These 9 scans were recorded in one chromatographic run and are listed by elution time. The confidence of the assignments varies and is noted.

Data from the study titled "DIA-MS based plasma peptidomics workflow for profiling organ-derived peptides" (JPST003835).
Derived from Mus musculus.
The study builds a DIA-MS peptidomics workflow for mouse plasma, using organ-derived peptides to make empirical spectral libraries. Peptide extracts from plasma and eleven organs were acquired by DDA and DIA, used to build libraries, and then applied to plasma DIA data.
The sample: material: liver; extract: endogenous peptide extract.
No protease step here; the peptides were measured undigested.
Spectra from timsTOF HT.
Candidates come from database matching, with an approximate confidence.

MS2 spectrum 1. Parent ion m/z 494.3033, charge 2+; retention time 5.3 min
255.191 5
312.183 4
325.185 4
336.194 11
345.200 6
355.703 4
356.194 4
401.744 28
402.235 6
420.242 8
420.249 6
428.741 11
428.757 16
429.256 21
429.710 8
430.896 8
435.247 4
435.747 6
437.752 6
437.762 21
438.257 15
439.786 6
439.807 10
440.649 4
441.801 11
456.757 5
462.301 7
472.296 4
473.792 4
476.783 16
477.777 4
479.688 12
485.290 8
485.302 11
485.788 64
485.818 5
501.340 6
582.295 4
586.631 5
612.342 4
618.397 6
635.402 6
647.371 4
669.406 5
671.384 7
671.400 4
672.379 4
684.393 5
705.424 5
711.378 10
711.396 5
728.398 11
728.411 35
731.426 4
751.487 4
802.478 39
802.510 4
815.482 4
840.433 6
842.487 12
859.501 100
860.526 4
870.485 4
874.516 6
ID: KGPSRTTKL
Certainty: 99%
Lower-ranked matches: none in contention
Precursor error: +4.8 ppm
Protein's organism: Mus musculus
Assignments:
y8 859.501
parent-NH3^2 485.788
y7 802.478
b7 728.411
y7^2 401.744
b8^2 428.757
y8-NH3 842.487
b7-NH3 711.378
parent-H2O^2 485.290
b8-NH3^2 420.242
PSRTTK internal 671.384
y4 462.301
y5 618.397
y6 705.424
b7-H2O^2 355.703
b7-NH3^2 356.194

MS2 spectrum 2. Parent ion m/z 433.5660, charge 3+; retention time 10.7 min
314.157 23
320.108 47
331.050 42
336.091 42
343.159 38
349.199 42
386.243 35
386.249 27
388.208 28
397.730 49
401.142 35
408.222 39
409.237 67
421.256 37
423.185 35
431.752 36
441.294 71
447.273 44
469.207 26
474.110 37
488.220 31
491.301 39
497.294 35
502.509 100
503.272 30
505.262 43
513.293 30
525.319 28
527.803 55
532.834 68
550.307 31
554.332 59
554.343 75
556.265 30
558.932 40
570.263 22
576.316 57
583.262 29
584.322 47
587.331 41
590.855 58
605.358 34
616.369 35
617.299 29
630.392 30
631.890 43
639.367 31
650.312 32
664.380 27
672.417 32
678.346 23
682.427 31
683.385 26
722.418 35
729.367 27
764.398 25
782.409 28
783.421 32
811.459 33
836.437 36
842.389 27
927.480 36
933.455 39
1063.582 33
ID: MNLEEKPAPAAK
Certainty: 90%
Lower-ranked matches: none in contention
Precursor error: +4.7 ppm
Protein's organism: Mus musculus
Assignments:
y6 554.332
y8-NH3^2 397.730
y11^2 584.322
y4 386.243
y8 811.459
b4 488.220
y7 682.427

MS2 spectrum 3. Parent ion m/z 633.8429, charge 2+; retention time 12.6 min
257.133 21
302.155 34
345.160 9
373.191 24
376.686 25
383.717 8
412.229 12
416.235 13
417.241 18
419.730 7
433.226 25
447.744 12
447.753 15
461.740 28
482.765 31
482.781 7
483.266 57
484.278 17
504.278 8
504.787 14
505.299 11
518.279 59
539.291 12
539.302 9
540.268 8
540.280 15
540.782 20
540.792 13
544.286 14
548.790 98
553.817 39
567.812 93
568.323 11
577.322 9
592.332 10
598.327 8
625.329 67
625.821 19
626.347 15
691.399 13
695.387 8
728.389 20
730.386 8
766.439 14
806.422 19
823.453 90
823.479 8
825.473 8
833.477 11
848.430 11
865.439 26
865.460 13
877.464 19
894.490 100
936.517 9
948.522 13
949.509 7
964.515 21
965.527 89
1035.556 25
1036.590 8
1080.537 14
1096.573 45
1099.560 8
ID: AVMAAGARHGLVN
Certainty: 99%
Lower-ranked matches: none in contention
Precursor error: +3.9 ppm
Protein's organism: Mus musculus
Assignments:
y9 894.490
y11^2 548.790
b12^2 567.812
y8 823.453
y10 965.527
parent-NH3^2 625.329
b11^2 518.279
y10^2 483.266
y11 1096.573
b3 302.155
b10^2 461.740
b9 865.439
b11 1035.556
b9^2 433.226
b4 373.191
y11-NH3^2 isotope 540.782
b8 728.389
y8-NH3 806.422
y9-NH3 877.464
y11-NH3^2 540.280
y9^2 447.753
y7 766.439
y5 539.291
y8^2 412.229
b9-NH3 848.430
y12^2 598.327
y7^2 383.717
y6 695.387

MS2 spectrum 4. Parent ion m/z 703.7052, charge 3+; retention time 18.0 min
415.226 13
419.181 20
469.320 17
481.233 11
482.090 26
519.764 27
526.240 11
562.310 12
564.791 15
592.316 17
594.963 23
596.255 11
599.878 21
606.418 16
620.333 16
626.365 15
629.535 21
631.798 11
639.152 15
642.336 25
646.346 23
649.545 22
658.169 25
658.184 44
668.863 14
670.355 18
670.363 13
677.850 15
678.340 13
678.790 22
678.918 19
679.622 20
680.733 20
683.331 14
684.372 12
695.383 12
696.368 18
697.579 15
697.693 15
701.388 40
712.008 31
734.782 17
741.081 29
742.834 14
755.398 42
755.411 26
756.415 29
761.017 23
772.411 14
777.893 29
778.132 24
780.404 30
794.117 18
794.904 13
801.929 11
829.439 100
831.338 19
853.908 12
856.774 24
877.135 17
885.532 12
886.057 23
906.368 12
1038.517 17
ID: RQLEVEPEGLEPEAEKQK
Certainty: 90%
Lower-ranked matches: none in contention
Precursor error: +8.9 ppm
Protein's organism: Mus musculus
Assignments:
y7 829.439
b14-H2O^2 780.404
b9^2 519.764
b6 755.411
b9 1038.517
y10^2 564.791
y12^2 677.850
parent-H2O^3 697.693
b5 626.365
PEAEKQ internal 683.331
y7^2 415.226
b15^2 853.908

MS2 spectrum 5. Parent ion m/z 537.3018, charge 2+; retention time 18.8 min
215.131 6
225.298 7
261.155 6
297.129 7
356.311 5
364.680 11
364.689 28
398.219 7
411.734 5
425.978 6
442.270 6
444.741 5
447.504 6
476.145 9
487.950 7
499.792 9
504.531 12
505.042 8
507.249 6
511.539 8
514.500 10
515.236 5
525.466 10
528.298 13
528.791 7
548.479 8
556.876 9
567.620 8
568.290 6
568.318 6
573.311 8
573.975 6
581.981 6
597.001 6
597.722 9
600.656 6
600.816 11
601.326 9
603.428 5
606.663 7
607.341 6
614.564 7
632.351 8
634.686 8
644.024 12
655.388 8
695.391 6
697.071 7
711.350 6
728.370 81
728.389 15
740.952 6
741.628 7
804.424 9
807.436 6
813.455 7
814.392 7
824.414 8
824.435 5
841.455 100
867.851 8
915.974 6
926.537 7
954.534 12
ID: FLHRMKLE
Certainty: 35%
Lower-ranked matches: VGLPLADFLE (confidence 5%); other (confidence 60%)
The evidence is split between these peptides.
Assignments for the first candidate:
parent-H2O^2 528.298
parent-NH3^2 528.791
b7 926.537
b3 398.219
b6 813.455
b2 261.155

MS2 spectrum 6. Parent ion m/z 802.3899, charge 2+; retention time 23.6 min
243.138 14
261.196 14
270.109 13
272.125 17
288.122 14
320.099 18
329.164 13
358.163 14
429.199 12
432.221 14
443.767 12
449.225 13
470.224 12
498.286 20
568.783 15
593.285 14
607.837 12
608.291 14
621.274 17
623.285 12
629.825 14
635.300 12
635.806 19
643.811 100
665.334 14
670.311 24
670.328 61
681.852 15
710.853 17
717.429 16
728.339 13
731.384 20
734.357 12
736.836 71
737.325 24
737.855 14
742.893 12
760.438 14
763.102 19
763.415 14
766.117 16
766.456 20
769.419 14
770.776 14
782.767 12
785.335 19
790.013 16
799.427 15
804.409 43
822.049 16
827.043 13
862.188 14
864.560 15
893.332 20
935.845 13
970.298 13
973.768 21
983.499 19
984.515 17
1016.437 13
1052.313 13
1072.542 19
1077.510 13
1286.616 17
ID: LEDAKPESISDTADL
Certainty: 99%
Lower-ranked matches: none in contention
Precursor error: +1.7 ppm
Protein's organism: Mus musculus
Assignments:
b12^2 643.811
b14^2 736.836
b13-H2O^2 670.328
y14-NH3^2 737.325
b9 983.499
b12 1286.616
y6 621.274
b2 243.138
b11^2 593.285
DTA internal 288.122
b3 358.163
DTA-H2O internal 270.109
b14-NH3^2 728.339
b4 429.199
y7 734.357
b12-NH3^2 635.300

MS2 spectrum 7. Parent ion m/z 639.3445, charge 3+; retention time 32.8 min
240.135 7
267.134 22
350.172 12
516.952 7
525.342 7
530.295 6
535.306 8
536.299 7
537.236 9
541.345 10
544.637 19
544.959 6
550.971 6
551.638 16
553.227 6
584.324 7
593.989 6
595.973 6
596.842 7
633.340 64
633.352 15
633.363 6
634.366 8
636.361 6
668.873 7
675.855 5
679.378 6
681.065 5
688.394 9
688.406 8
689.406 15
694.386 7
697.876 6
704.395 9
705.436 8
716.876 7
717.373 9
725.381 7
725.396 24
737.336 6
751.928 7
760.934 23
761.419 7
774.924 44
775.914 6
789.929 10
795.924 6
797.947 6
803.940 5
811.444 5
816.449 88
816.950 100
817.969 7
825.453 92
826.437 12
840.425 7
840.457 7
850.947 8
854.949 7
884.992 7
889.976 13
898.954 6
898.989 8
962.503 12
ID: AIEKVFKVYNEAGVTFT
Certainty: 90%
Lower-ranked matches: none in contention
Precursor error: +1.3 ppm
Protein's organism: Mus musculus
Assignments:
b15-NH3^2 816.950
b15^2 825.453
b15-H2O^2 816.449
parent-H2O^3 633.340
b14^2 774.924
b13^2 725.396
y2 267.134
b16-H2O^2 889.976
y3-H2O 350.172
b13-NH3^2 isotope 717.373
b16^2 898.989
b6 688.406
b13-NH3^2 716.876
b10^2 596.842

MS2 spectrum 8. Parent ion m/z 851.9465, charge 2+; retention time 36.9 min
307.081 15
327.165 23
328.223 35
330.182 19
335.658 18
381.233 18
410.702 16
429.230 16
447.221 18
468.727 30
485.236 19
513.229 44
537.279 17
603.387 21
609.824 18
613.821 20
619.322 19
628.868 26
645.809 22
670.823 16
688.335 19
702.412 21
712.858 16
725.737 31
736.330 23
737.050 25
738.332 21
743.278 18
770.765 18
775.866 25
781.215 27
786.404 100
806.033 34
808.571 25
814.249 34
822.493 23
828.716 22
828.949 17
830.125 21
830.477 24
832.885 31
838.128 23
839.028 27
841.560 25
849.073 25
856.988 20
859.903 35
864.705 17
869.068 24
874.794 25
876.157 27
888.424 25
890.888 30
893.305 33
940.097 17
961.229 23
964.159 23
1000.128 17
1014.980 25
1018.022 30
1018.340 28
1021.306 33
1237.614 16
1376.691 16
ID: [Gln->pyro-Glu]-QSKDAPQSKFFQPVL
Certainty: 90%
Lower-ranked matches: none in contention
Precursor error: +3.4 ppm
Protein's organism: Mus musculus
Assignments:
b5 513.229
y3 328.223
b9-NH3^2 468.727
b3 327.165
a5 485.236
b12^2 688.335

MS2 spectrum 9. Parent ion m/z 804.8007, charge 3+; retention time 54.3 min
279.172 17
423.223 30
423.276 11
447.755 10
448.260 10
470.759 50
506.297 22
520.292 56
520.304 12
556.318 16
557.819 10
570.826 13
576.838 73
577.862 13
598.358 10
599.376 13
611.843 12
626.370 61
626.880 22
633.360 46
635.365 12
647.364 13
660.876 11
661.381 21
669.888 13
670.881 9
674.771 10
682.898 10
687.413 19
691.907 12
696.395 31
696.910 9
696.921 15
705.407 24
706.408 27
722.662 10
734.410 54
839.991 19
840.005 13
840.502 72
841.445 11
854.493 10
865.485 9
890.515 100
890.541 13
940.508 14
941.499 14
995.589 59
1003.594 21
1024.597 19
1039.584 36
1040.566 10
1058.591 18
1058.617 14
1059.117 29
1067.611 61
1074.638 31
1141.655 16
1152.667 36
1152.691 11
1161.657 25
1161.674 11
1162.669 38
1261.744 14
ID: ASKPTLNEVVIVSAIRTPIGSFL
Certainty: 99%
Lower-ranked matches: none in contention
Precursor error: +0.6 ppm
Protein's organism: Mus musculus
Assignments:
y8 890.515
b11^2 576.838
b21^2 1067.611
b12^2 626.370
b19^2 995.589
b10^2 520.292
y7 734.410
b9^2 470.759
y6 633.360
y22-NH3^2 1162.669
b10 1039.584
b11 1152.667
y10 1074.638
b14-H2O^2 696.395
y4 423.223
b21-NH3^2 1059.117
y11 1161.657
b14^2 705.407
y9 1003.594
b13-NH3^2 661.381
b16^2 839.991
y13^2 687.413
y2 279.172
b21-H2O^2 1058.617
b9 940.508
b13^2 669.888
b8 841.445
b13-H2O^2 660.876
b6 598.358